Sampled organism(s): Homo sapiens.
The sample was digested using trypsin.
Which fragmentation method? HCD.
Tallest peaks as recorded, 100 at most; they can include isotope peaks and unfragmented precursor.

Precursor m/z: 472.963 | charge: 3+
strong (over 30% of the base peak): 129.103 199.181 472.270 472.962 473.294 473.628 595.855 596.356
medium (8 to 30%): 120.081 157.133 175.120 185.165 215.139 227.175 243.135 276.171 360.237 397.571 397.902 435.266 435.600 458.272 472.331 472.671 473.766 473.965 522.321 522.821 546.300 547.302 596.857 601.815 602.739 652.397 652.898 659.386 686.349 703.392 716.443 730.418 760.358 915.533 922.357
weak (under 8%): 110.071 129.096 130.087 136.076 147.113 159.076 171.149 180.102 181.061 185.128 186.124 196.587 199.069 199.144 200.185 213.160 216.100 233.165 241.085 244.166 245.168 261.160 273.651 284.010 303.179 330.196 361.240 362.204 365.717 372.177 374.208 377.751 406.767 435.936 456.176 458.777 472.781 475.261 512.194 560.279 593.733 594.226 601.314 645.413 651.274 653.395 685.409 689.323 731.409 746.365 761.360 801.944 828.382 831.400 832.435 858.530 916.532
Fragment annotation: y1 +R (175.120), y3 +GK (360.237), y4 +D (475.261), y5 +A (546.300), y5++ (273.651), y6 +L (659.386), y6++ (330.196), y7 +A (730.418), y7++ (365.717), y8 +K (858.530), y9 +G (915.533), y9++ (458.272), y10++ +K (522.321), y11++ +F (595.855), y11+++ (397.571), y12++ +L (652.397), y12+++ (435.266), b2 +LL (227.175), a2 (199.181), prec+++ (472.962), internal-AL-CO (157.133), internal-AL (185.128), internal-KG (186.124), internal-LF-CO (233.165), internal-LF (261.160), internal-FK (276.171), immonium F (120.081), a2 isotope (200.185), y3 isotope (361.240), y11+++ isotope (397.902), y12+++ isotope (435.600), y12+++ 2nd isotope (435.936), y9++ isotope (458.777), prec+++ isotope (473.294), prec+++ 2nd isotope (473.628), prec+++ 3rd isotope (473.965), y10++ isotope (522.821), y5 isotope (547.302), y11++ isotope (596.356), y11++ 2nd isotope (596.857), y12++ isotope (652.898), y12++ 2nd isotope (653.395), y9 isotope (916.532)
Best hit: LLFKGKALADGKR, probability 0.99
PTMs: none
Molecular formula: C65H113N19O16
Calculated mass: 1415.8613 Da
Intensity explained: 66%
Organism: Homo sapiens
Neutral mass: 1415.867 Da
Stretches of unproven order: G11-K12